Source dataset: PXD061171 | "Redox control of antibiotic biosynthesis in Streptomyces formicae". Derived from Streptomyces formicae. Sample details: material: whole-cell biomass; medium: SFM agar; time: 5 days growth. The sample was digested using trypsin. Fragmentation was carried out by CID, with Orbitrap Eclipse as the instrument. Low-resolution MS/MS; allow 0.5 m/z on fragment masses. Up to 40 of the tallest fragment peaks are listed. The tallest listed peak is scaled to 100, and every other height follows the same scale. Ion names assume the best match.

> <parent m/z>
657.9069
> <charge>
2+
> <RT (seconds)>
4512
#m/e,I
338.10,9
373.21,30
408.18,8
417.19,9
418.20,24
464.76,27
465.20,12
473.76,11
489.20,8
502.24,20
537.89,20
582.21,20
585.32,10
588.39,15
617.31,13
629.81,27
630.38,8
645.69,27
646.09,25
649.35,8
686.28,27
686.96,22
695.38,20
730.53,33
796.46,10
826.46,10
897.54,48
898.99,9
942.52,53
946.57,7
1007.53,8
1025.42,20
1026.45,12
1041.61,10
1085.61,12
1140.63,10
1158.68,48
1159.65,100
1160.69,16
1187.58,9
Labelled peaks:
y(3)	373.21
y(5)	585.32
y(7)	826.46
y(8)	897.54
b(1)	418.20
b(2)	489.20
b(3)	617.31
b(4)	730.53
b(6)	942.52
b(7)	1041.61
b(8)	1140.63
Candidate peptides:
* [TMTpro]-LAQLPDVVR	0.99
Modified residues: a TMTpro tag on the N-terminus | Elemental formula: C53[13C]7H104N14[15N]2O16 | Calculated monoisotopic mass: 1313.7992 Da | Precursor error: +0.1 ppm | Share of listed intensity explained: 31% | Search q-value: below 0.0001 | Taxon: Streptomyces formicae